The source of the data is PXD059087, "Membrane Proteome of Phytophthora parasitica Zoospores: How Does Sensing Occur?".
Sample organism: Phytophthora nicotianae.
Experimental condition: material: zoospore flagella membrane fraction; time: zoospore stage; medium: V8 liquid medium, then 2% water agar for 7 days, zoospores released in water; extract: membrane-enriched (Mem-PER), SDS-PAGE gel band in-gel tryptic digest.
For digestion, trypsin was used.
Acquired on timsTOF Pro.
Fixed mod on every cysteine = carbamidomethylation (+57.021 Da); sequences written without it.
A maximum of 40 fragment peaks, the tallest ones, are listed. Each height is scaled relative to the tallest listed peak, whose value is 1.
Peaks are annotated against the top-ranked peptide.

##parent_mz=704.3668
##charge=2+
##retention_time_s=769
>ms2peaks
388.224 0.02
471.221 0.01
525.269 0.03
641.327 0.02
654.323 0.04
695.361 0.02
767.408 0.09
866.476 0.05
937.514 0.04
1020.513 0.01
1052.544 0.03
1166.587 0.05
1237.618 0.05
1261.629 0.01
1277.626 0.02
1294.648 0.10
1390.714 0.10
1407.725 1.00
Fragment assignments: y4 at 388.224 | y6 at 654.323 | y7 at 767.408 | y8 at 866.476 | y9 at 937.514 | y10 at 1052.544 | y11 at 1166.587 | y12 at 1237.618 | y13 at 1294.648 | b5 at 471.221 | b7 at 641.327 | b10 at 1020.513 | b13 at 1261.629 | y13-NH3 at 1277.626 | prec-H2O++ at 695.361 | prec at 1407.725
First choice: LGANDAVLEHGPSK - near certain
Mods: none
Calculated monoisotopic mass: 1406.7154 Da
Precursor error: +2.6 ppm
Intensity explained: 92%
Bonds covered: 10 of 13
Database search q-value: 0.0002
Precursor neutral mass: 1406.719 Da
Termini: one end was not made by the enzyme
Order taken from the database: E9-H10, G11-S13